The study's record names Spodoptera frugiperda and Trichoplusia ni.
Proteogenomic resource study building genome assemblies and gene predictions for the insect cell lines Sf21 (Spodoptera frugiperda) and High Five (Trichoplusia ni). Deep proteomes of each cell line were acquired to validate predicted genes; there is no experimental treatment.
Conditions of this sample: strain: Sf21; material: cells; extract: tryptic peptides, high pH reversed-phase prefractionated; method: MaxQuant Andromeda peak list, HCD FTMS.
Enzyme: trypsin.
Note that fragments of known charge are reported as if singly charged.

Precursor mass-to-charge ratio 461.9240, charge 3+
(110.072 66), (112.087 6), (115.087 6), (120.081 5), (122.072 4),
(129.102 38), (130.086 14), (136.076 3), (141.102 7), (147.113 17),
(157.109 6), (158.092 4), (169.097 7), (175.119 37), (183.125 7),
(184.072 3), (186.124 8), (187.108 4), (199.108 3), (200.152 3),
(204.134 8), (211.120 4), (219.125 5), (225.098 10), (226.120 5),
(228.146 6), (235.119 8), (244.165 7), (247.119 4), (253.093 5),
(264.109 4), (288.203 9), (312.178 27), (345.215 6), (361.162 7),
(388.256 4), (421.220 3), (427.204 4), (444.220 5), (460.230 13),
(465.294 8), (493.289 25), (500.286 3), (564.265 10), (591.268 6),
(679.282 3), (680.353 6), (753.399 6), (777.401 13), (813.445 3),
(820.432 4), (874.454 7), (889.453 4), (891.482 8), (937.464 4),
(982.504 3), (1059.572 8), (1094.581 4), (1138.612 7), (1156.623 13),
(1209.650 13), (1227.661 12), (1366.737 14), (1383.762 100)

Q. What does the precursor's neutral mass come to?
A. 1382.750 Da, calculated as (m/z − 1.00728) × 3.

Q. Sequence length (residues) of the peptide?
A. The peptide has 13 residues.

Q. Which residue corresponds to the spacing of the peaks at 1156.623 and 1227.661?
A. Taking the difference yields 71.038, in agreement with alanine (A), residue mass 71.037.

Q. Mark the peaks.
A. {"y(1)": 175.119, "y(4)": 444.220, "y(8)": 891.482, "y(10)": 1059.572, "y(11)": 1156.623, "y(12)": 1227.661, "b(2)": 228.146, "b(5)": 493.289, "b(12)": 1209.650, "y(1)-H2O": 157.109, "y(1)-NH3": 158.092, "y(6)-NH3": 680.353, "y(7)-NH3": 777.401, "y(8)-NH3": 874.454, "y(11)-H2O": 1138.612, "b(2)-NH3": 211.120, "a(2)": 200.152, "a(5)": 465.294, "precursor": 1383.762, "imm R-NH3": 112.087}

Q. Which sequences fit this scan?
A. RAPPAPPPRPGDR [99%]

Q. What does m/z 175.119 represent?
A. mz=175.119; ion=y(1); description=the last residue (R), charge 1+

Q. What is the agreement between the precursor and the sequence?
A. Theoretical m/z = 461.9250, thus error = -2.1 ppm.

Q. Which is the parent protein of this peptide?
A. (E3-independent) E2 ubiquitin-conjugating enzyme isoform X1 (LOC118264048, A0A9R0EGC7, Spodoptera frugiperda), residues 508 to 520; the same sequence is also encoded elsewhere (other genes: 1).

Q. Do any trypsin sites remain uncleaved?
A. The missed-cleavage count is 1, with no cut after R1.